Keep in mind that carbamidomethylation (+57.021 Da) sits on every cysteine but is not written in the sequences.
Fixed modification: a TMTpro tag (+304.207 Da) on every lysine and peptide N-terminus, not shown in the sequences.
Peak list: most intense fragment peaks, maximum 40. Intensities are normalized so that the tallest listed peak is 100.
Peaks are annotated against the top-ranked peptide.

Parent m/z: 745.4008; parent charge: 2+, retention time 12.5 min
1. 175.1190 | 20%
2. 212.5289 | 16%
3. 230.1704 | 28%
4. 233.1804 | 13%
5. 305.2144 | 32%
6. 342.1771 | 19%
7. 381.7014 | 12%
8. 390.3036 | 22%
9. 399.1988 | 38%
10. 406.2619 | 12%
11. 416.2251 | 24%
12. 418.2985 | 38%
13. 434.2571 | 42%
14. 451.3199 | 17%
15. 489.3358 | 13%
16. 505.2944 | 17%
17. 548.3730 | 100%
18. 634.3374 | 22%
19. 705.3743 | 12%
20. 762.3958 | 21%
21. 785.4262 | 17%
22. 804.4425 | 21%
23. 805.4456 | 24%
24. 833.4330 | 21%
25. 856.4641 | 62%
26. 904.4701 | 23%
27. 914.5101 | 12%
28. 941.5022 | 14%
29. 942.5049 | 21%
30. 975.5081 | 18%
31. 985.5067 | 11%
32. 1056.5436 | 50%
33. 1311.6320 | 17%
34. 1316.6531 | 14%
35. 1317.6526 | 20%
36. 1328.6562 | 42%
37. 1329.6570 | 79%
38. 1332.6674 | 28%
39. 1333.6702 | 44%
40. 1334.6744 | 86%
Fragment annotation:
y1 +R: 175.1190
y4 +GPS: 416.2251
y9: 785.4262
y10 +A: 856.4641
y11 +E: 985.5067
y12 +A: 1056.5436
b1 +E: 434.2571
b2 +A: 505.2944
b3 +E: 634.3374
b4 +A: 705.3743
b5 +G: 762.3958
b6 +A: 833.4330
b7 +A: 904.4701
b8 +A: 975.5081
y3-NH3: 342.1771
y4-NH3: 399.1988
a1: 406.2619
tag ion: 305.2144
Peptide call: EAEAGAAAVGPSR
Confidence: confident
Mods: only the fixed ones; Molecular formula: C56[13C]7H105N17[15N]2O22; Theoretical neutral mass: 1488.7857 Da; Mass error: +0.9 ppm; Cleavages seen: 10 of 12; Organism: Rattus norvegicus; Order taken from the database: G10-S12

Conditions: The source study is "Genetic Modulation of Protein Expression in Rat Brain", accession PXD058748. Biological source: Rattus norvegicus. Recorded for this sample: material: whole brain. The proteins had been digested by trypsin. The mass spectrometer used was Orbitrap Fusion, with HCD as the fragmentation method.